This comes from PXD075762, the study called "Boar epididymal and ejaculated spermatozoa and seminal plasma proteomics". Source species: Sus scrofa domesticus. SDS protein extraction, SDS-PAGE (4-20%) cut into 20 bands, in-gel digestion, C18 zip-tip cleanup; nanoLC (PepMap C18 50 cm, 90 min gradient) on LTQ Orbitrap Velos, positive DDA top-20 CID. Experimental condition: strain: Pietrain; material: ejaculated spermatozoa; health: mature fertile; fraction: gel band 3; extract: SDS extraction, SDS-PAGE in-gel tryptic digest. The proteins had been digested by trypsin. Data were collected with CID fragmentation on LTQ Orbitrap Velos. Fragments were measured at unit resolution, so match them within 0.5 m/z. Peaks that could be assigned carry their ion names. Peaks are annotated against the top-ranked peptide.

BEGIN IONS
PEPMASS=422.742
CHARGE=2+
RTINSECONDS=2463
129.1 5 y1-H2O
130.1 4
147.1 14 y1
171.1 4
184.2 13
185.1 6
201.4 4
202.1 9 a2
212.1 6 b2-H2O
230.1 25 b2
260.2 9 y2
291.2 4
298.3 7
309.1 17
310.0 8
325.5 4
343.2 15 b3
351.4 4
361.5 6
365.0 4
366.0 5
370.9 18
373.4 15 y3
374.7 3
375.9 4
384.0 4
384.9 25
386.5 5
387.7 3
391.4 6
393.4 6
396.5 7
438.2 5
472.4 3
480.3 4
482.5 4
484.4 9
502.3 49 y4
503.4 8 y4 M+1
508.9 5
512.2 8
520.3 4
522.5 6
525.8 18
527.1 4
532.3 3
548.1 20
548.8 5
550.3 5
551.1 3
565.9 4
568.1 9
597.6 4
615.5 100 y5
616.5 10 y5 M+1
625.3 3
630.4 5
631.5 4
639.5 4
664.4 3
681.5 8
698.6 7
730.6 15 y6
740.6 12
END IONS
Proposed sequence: NDIELLK - 99%
Bond coverage: 6 of 6
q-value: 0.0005
Precursor neutral mass: 843.469 Da